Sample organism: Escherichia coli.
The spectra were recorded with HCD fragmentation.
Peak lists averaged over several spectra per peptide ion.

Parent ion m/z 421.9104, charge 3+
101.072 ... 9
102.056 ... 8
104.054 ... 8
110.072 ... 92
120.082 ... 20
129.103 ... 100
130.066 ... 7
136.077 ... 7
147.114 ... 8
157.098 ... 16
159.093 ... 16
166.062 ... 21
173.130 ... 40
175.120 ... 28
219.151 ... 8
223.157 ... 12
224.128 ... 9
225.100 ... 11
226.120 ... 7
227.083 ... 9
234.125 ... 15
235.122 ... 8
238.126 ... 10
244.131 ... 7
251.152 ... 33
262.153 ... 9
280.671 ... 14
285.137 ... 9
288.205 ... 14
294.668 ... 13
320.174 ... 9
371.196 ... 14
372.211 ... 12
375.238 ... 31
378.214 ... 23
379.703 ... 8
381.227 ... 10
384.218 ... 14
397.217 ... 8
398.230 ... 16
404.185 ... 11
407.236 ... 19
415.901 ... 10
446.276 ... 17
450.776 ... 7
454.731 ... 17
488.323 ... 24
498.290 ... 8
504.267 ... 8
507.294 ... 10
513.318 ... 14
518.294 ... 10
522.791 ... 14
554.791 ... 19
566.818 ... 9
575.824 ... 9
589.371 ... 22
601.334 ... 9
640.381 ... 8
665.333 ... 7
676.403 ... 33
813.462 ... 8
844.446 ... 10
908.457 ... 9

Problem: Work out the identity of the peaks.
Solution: 110.072 = imm. H, 175.120 = y1+, 223.157 = a2+, 225.100 = internal HS, 251.152 = b2+, 262.153 = y2+, 294.668 = b5++, 320.174 = b3-H2O+, 375.238 = y3+, 379.703 = b7-H2O++, 384.218 = y10+++, 398.230 = y7-H2O++, 407.236 = y7++, 488.323 = y4+, 498.290 = y9-H2O++, 507.294 = y9++, 566.818 = y10-H2O++, 575.824 = y10++, 589.371 = y5+, 676.403 = y6+, 813.462 = y7+

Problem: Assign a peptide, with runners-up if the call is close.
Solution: LHSLHSTLLSR, 99%